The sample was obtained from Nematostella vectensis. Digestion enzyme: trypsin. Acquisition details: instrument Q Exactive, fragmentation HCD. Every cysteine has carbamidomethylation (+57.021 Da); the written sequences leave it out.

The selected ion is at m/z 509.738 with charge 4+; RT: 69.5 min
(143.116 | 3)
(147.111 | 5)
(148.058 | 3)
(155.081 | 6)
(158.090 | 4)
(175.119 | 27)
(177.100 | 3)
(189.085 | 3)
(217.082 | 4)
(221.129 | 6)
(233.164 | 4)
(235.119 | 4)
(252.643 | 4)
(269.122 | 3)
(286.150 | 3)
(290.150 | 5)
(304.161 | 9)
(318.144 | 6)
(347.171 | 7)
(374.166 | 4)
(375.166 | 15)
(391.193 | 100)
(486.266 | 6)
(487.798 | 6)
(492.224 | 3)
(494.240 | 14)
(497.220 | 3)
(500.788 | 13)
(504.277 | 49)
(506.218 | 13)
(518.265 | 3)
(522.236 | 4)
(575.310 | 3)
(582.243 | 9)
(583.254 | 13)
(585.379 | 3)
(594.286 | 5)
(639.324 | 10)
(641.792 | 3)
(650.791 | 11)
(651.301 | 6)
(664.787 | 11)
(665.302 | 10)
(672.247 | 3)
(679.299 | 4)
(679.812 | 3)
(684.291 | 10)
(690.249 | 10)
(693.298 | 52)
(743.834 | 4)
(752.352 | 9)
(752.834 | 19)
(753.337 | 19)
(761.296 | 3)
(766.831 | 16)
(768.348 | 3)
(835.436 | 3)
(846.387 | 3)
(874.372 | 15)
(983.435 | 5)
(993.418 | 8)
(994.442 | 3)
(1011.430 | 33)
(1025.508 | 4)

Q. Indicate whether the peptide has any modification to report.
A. No, nothing to report.

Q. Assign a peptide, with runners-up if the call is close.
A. ERECDAIHPGYGFLSER
Conf.: high, 99%

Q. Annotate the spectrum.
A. 155.081 is int PG, 158.090 is y1-NH3, 175.119 is y1, 189.085 is int SE-CO, 217.082 is int SE, 235.119 is int HP, 252.643 is y4++, 269.122 is b2-NH3, 286.150 is b2, 304.161 is y2, 318.144 is int PGY, 374.166 is y3-NH3, 375.166 is int PGYG, 391.193 is y3, 486.266 is y4-H2O, 504.277 is y4, 506.218 is b8++, 522.236 is int PGYGF, 583.254 is b10++, 664.787 is b11++, 684.291 is b12-H2O++, 690.249 is b5, 693.298 is b12++, 766.831 is b13++, 874.372 is b7, 983.435 is a8, 993.418 is b8-H2O, 1011.430 is b8, 1025.508 is y9